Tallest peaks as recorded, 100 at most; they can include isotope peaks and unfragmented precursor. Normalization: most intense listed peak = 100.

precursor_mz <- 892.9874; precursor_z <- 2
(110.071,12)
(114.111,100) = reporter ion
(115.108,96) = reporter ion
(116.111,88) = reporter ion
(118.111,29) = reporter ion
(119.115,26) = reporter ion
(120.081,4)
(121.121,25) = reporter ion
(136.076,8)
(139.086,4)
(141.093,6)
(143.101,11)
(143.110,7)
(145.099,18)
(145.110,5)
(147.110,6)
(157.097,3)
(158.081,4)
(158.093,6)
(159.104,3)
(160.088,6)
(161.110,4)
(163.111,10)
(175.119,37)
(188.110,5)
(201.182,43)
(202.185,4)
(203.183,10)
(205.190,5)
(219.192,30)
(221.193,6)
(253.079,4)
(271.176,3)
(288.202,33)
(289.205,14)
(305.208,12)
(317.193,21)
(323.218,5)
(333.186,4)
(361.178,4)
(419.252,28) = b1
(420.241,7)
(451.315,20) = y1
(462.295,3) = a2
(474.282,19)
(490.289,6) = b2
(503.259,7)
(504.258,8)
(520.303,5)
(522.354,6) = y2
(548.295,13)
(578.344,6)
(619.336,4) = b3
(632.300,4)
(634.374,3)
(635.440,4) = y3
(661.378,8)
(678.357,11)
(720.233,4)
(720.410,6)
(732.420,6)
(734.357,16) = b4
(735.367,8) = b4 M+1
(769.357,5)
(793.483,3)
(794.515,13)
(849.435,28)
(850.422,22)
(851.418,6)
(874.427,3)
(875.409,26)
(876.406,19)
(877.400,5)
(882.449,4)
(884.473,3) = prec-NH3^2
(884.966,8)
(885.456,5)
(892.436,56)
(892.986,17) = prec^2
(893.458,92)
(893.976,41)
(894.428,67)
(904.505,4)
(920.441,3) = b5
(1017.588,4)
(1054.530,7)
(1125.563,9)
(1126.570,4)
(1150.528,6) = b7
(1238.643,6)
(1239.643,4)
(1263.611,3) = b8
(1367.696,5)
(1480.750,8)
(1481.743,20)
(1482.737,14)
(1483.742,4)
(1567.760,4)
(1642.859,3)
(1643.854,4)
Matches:
1) (+304.21)-NAEDWTELAK(+304.21): 0.90
Elemental formula: C65[13C]14H125N19[15N]2O25
Monoisotopic mass: 1783.9566 Da
Matched intensity: 34%
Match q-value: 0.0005
Species: Penaeus vannamei
Peptide ends: one end was not made by the enzyme
Residues whose order the peaks leave open: T6-E7

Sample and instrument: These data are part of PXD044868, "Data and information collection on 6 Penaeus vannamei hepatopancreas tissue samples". Species of origin: Penaeus vannamei. Cleavage enzyme: trypsin. These spectra were measured on Q Exactive HF.